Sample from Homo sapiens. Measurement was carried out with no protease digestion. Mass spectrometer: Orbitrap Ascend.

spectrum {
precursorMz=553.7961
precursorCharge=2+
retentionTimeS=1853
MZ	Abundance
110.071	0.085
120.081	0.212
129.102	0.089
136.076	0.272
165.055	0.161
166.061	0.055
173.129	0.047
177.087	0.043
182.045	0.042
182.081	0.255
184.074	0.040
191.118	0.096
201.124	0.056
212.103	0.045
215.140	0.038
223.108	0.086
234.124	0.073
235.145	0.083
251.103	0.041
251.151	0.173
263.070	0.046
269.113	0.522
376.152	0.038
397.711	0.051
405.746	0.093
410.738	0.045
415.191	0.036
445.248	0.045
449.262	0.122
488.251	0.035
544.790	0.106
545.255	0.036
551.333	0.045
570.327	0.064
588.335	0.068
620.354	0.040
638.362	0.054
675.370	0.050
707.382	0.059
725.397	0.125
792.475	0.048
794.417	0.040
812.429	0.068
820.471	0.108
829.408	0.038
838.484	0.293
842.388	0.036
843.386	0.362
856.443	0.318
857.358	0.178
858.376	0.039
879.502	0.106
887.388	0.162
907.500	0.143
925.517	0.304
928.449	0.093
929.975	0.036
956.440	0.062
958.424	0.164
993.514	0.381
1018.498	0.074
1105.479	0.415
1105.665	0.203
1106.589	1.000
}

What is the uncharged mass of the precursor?
First m/z − 1.00728, then × 2: 1105.578 Da.

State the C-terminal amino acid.
Tyrosine (Y).

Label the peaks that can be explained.
precursor at 1106.59 | y2 at 269.11 | y9 at 993.51 | y8 at 856.44 | b9 at 925.52 | b8 at 838.48 | imm. Y at 136.08 | y1 at 182.08 | b2 at 251.15 | b9-H2O at 907.50 | b7 at 725.40 | b8-H2O at 820.47 | precursor-H2O++ at 544.79 | imm. H at 110.07 | b7-H2O at 707.38 | internal SL at 201.12 | b6 at 638.36 | internal SL-CO at 173.13 | b8-H2O++ at 410.74 | b5 at 551.33 | y2-H2O at 251.10 | b6-H2O at 620.35 | y9-H2O++ at 488.25

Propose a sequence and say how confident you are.
1. IHKTASSLSY (high, 99%)

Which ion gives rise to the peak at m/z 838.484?
The ion b8 gives the peak at m/z 838.484; it corresponds to the first 8 residues (IHKTASSL), charge 1+.

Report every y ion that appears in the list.
y1, y2, y8 and y9.

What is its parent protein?
Villin-1 (VIL1, P09327), residues 51 to 60.

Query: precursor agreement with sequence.
Theoretical m/z 553.7957; mass error +0.8 ppm.